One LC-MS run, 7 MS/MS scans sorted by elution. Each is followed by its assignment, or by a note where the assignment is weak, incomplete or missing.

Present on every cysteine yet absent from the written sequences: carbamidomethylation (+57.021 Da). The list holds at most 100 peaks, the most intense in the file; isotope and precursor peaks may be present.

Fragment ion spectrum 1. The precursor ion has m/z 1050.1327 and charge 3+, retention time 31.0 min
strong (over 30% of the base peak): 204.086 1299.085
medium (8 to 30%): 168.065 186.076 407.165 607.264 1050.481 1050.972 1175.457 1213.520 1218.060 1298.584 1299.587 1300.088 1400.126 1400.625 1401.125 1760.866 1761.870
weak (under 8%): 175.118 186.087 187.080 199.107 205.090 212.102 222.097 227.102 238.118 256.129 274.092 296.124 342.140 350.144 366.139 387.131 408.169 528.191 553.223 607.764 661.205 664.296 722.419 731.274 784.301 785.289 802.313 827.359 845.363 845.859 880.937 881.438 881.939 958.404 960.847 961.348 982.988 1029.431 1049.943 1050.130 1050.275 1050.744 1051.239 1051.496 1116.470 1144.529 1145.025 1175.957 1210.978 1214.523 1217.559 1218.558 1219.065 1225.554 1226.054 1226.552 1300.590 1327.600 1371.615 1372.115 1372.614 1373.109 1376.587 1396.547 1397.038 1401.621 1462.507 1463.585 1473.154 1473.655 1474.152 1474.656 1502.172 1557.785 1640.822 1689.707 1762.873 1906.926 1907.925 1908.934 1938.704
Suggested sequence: EDKSYNVTSVLFR, glycosylated (about 1591 Da of glycan, composition uncertain) (0.90)
Peak annotations: 175.118 -> y1; 722.419 -> y6; 168.065 -> ox HexNAc-2H2O; 186.076 -> ox HexNAc-H2O; 204.086 -> ox HexNAc; 366.139 -> ox HexHexNAc; 528.191 -> ox Hex2HexNAc; 880.937 -> Y1^2; 1144.529 -> Y4^2; 1225.554 -> Y5^2; 1557.785 -> Y0; 1760.866 -> Y1; 1906.926 -> Y1+Fuc; 1050.130 -> precursor^3; 187.080 -> ox HexNAc-H2O M+1; 205.090 -> ox HexNAc M+1; 881.438 -> Y1^2 M+1; 881.939 -> Y1^2 M+2; 1145.025 -> Y4^2 M+1; 1226.054 -> Y5^2 M+1; 1226.552 -> Y5^2 M+2; 1761.870 -> Y1 M+1; 1762.873 -> Y1 M+2; 1907.925 -> Y1+Fuc M+1; 1908.934 -> Y1+Fuc M+2

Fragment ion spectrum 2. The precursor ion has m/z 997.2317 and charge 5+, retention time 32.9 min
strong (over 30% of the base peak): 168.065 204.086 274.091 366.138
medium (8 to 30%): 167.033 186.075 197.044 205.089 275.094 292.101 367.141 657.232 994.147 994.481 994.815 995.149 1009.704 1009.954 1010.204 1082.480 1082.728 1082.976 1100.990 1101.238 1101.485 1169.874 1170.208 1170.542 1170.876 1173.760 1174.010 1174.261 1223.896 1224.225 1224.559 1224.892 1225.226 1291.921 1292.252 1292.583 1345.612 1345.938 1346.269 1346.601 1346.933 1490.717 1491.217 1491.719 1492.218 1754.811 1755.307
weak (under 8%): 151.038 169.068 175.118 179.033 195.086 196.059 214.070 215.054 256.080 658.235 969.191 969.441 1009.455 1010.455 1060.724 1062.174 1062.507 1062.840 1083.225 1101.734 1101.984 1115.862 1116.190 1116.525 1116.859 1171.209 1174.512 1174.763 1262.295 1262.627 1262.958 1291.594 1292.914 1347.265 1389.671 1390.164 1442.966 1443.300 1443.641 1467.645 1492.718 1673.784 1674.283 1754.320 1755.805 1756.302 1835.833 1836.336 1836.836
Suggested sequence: HGIQYFNN[+2204.7724]NTQHSSLFMLNEVKR (0.90)
Mods: an N-glycan of composition HexNAc4Hex5NeuAc2 on N8
Matched intensity: 58%
Residues the ladder does not order: H1-G2, I3-K22
Peak annotations: 175.118 -> y1; 195.086 -> b2; 168.065 -> ox HexNAc-2H2O; 186.075 -> ox HexNAc-H2O; 204.086 -> ox HexNAc; 274.091 -> ox NeuAc-H2O; 292.101 -> ox NeuAc; 366.138 -> ox HexHexNAc; 657.232 -> ox HexHexNAcNeuAc; 994.147 -> Y1^3; 1115.862 -> Y3^3; 1169.874 -> Y4^3; 1223.896 -> Y5^3; 1490.717 -> Y1^2; 1754.320 -> Y4^2; 169.068 -> ox HexNAc-2H2O M+1; 205.089 -> ox HexNAc M+1; 275.094 -> ox NeuAc-H2O M+1; 367.141 -> ox HexHexNAc M+1; 658.235 -> ox HexHexNAcNeuAc M+1; 994.481 -> Y1^3 M+1; 994.815 -> Y1^3 M+2; 995.149 -> Y1^3 M+3; 1116.190 -> Y3^3 M+1; 1116.525 -> Y3^3 M+2; 1116.859 -> Y3^3 M+3; 1170.208 -> Y4^3 M+1; 1170.542 -> Y4^3 M+2; 1170.876 -> Y4^3 M+3; 1224.225 -> Y5^3 M+1; 1224.559 -> Y5^3 M+2; 1224.892 -> Y5^3 M+3; 1491.217 -> Y1^2 M+1; 1491.719 -> Y1^2 M+2; 1492.218 -> Y1^2 M+3; 1754.811 -> Y4^2 M+1; 1755.307 -> Y4^2 M+2; 1755.805 -> Y4^2 M+3

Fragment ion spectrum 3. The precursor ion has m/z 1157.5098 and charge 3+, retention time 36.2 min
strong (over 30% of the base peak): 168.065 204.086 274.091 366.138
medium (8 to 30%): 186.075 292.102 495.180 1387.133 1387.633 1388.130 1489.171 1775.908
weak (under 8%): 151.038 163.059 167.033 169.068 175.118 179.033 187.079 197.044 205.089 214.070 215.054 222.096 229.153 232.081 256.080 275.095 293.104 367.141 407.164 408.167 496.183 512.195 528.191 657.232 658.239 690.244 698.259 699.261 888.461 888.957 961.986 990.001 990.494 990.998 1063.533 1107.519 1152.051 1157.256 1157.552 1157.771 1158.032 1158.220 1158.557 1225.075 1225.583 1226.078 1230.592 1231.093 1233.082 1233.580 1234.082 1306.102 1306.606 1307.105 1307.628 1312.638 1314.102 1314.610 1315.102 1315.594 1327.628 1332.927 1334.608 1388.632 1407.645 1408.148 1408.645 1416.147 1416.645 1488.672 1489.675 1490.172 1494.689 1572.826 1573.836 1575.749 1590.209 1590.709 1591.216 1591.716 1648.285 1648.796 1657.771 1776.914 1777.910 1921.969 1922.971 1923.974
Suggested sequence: unidentified

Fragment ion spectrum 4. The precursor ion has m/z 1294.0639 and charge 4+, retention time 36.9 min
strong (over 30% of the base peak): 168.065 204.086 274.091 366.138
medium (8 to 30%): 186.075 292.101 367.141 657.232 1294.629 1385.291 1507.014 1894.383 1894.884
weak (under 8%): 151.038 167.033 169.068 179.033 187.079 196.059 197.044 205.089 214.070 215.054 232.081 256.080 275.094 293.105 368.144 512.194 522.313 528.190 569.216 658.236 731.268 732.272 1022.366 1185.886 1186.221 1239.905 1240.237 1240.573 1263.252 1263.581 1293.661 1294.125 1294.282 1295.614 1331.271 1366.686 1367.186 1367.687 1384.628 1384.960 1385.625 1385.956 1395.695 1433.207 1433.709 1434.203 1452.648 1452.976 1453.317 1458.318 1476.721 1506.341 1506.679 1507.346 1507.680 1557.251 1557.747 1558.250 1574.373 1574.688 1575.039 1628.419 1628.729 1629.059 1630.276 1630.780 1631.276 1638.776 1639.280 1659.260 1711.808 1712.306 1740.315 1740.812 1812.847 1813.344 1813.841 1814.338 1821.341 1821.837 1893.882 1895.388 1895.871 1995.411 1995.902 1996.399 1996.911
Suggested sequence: LGLSFNSISAVDN[+2789.9993]GSLANTPHLR (0.90)
Mods: an N-glycan of composition HexNAc6Hex7Fuc1NeuAc1 on N13
Matched intensity: 59%
Residues the ladder does not order: L1-T19, P20-R23
Peak annotations: 522.313 -> y4; 168.065 -> ox HexNAc-2H2O; 186.075 -> ox HexNAc-H2O; 204.086 -> ox HexNAc; 274.091 -> ox NeuAc-H2O; 292.101 -> ox NeuAc; 366.138 -> ox HexHexNAc; 512.194 -> ox HexHexNAcFuc; 528.190 -> ox Hex2HexNAc; 657.232 -> ox HexHexNAcNeuAc; 1366.686 -> Y1+Fuc^2; 1557.251 -> Y4^2; 169.068 -> ox HexNAc-2H2O M+1; 187.079 -> ox HexNAc-H2O M+1; 205.089 -> ox HexNAc M+1; 275.094 -> ox NeuAc-H2O M+1; 293.105 -> ox NeuAc M+1; 367.141 -> ox HexHexNAc M+1; 368.144 -> ox HexHexNAc M+2; 658.236 -> ox HexHexNAcNeuAc M+1; 1367.186 -> Y1+Fuc^2 M+1; 1367.687 -> Y1+Fuc^2 M+2; 1557.747 -> Y4^2 M+1; 1558.250 -> Y4^2 M+2

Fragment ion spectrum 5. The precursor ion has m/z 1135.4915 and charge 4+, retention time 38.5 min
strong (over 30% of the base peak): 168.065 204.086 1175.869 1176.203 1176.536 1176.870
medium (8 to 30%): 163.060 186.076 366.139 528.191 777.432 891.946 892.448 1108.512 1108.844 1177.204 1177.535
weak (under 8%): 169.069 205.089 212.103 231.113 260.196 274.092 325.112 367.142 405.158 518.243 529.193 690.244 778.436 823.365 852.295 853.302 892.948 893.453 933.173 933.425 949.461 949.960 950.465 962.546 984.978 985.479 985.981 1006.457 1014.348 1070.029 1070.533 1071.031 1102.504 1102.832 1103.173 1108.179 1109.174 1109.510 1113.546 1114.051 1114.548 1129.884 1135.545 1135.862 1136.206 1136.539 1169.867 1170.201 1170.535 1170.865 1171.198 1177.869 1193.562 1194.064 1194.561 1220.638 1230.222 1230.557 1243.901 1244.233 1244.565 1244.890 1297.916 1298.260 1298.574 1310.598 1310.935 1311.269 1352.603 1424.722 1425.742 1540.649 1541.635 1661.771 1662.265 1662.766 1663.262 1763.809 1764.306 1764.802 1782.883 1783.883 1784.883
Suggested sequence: FTADM[+15.9949]LQNCSGLADPNFGFEEGKPCFIIK with an N-glycan of about 1216 Da, composition not settled (0.90)
Peak annotations: 260.196 -> y2; 777.432 -> y6; 962.546 -> y8; 1220.638 -> y10; 1424.722 -> y12; 1782.883 -> y15; 891.946 -> y15^2; 949.461 -> y16^2; 984.978 -> y17^2; 1070.029 -> y19^2; 1113.546 -> y20^2; 1193.562 -> y21^2; 823.365 -> b7; 1540.649 -> b14; 231.113 -> b2-H2O; 168.065 -> ox HexNAc-2H2O; 186.076 -> ox HexNAc-H2O; 204.086 -> ox HexNAc; 366.139 -> ox HexHexNAc; 528.191 -> ox Hex2HexNAc; 1108.179 -> Y0^3; 1175.869 -> Y1^3; 1661.771 -> Y0^2; 212.103 -> PN internal; 405.158 -> PCF internal; 518.243 -> PCFI internal; 169.069 -> ox HexNAc-2H2O M+1; 205.089 -> ox HexNAc M+1; 367.142 -> ox HexHexNAc M+1; 529.193 -> ox Hex2HexNAc M+1; 778.436 -> y6 M+1; 892.448 -> y15^2 M+1; 892.948 -> y15^2 M+2; 893.453 -> y15^2 M+3; 949.960 -> y16^2 M+1; 950.465 -> y16^2 M+2; 985.479 -> y17^2 M+1; 985.981 -> y17^2 M+2; 1070.533 -> y19^2 M+1; 1071.031 -> y19^2 M+2; 1108.512 -> Y0^3 M+1; 1108.844 -> Y0^3 M+2; 1109.174 -> Y0^3 M+3; 1114.051 -> y20^2 M+1; 1114.548 -> y20^2 M+2; 1176.203 -> Y1^3 M+1; 1176.536 -> Y1^3 M+2; 1176.870 -> Y1^3 M+3; 1194.064 -> y21^2 M+1; 1194.561 -> y21^2 M+2; 1662.265 -> Y0^2 M+1; 1662.766 -> Y0^2 M+2; 1663.262 -> Y0^2 M+3; 1783.883 -> y15 M+1; 1784.883 -> y15 M+2

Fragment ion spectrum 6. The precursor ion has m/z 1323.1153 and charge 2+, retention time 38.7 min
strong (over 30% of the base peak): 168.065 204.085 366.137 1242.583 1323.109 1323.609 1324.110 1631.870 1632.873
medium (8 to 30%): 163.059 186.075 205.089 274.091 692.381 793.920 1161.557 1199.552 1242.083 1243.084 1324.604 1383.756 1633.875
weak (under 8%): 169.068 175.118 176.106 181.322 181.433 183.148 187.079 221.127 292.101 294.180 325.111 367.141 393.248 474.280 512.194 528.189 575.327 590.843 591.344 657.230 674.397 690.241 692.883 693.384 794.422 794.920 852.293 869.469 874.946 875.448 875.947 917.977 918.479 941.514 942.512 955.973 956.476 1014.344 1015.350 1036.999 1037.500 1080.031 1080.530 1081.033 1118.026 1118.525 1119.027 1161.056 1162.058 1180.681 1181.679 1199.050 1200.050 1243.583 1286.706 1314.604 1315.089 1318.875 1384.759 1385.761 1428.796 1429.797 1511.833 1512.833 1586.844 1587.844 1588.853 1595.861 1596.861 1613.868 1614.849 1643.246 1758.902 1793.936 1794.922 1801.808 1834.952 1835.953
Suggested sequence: FTPPVVNVTWLR plus an N-glycan near 1216 Da; its composition is open (0.90)
Peak annotations: 175.118 -> y1; 474.280 -> y3; 575.327 -> y4; 674.397 -> y5; 1180.681 -> y10; 590.843 -> y10^2; 221.127 -> a2; 168.065 -> ox HexNAc-2H2O; 186.075 -> ox HexNAc-H2O; 204.085 -> ox HexNAc; 366.137 -> ox HexHexNAc; 528.189 -> ox Hex2HexNAc; 917.977 -> Y2^2; 1080.031 -> Y4^2; 1161.056 -> Y5^2; 1428.796 -> Y0; 1631.870 -> Y1; 1834.952 -> Y2; 1323.109 -> precursor^2; 294.180 -> PPV internal; 393.248 -> PPVV internal; 169.068 -> ox HexNAc-2H2O M+1; 187.079 -> ox HexNAc-H2O M+1; 205.089 -> ox HexNAc M+1; 367.141 -> ox HexHexNAc M+1; 591.344 -> y10^2 M+1; 918.479 -> Y2^2 M+1; 1080.530 -> Y4^2 M+1; 1081.033 -> Y4^2 M+2; 1161.557 -> Y5^2 M+1; 1162.058 -> Y5^2 M+2; 1181.679 -> y10 M+1; 1323.609 -> precursor^2 M+1; 1324.110 -> precursor^2 M+2; 1324.604 -> precursor^2 M+3; 1429.797 -> Y0 M+1; 1632.873 -> Y1 M+1; 1633.875 -> Y1 M+2; 1835.953 -> Y2 M+1

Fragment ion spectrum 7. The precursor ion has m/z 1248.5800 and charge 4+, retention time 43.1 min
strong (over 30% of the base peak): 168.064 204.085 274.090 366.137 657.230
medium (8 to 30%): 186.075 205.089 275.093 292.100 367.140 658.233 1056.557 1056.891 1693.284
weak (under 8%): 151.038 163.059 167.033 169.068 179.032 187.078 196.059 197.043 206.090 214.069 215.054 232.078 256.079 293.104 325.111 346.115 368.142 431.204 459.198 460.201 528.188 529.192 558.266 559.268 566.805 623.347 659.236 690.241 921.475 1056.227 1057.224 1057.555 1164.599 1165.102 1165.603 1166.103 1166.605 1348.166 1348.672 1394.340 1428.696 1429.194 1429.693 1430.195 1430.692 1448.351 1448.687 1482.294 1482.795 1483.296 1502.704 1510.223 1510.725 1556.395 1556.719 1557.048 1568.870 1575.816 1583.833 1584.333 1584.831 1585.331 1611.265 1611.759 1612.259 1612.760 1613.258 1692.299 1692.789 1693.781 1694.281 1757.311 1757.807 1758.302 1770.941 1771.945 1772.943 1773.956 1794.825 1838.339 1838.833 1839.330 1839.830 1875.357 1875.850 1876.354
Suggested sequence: LSLHRPALEDLLLGSEANLTCTLTGLR with an N-glycan of about 2028 Da, composition not settled (0.90)
Peak annotations: 921.475 -> y8; 566.805 -> b10^2; 623.347 -> b11^2; 168.064 -> ox HexNAc-2H2O; 186.075 -> ox HexNAc-H2O; 204.085 -> ox HexNAc; 274.090 -> ox NeuAc-H2O; 292.100 -> ox NeuAc; 366.137 -> ox HexHexNAc; 528.188 -> ox Hex2HexNAc; 657.230 -> ox HexHexNAcNeuAc; 1056.227 -> Y1^3; 1482.294 -> Y0^2; 1583.833 -> Y1^2; 169.068 -> ox HexNAc-2H2O M+1; 187.078 -> ox HexNAc-H2O M+1; 205.089 -> ox HexNAc M+1; 206.090 -> ox HexNAc M+2; 275.093 -> ox NeuAc-H2O M+1; 293.104 -> ox NeuAc M+1; 367.140 -> ox HexHexNAc M+1; 368.142 -> ox HexHexNAc M+2; 529.192 -> ox Hex2HexNAc M+1; 658.233 -> ox HexHexNAcNeuAc M+1; 659.236 -> ox HexHexNAcNeuAc M+2; 1056.557 -> Y1^3 M+1; 1056.891 -> Y1^3 M+2; 1057.224 -> Y1^3 M+3; 1482.795 -> Y0^2 M+1; 1483.296 -> Y0^2 M+2; 1584.333 -> Y1^2 M+1; 1584.831 -> Y1^2 M+2; 1585.331 -> Y1^2 M+3

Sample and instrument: Peptides were generated by digestion with trypsin. For these spectra the fragmentation method was HCD.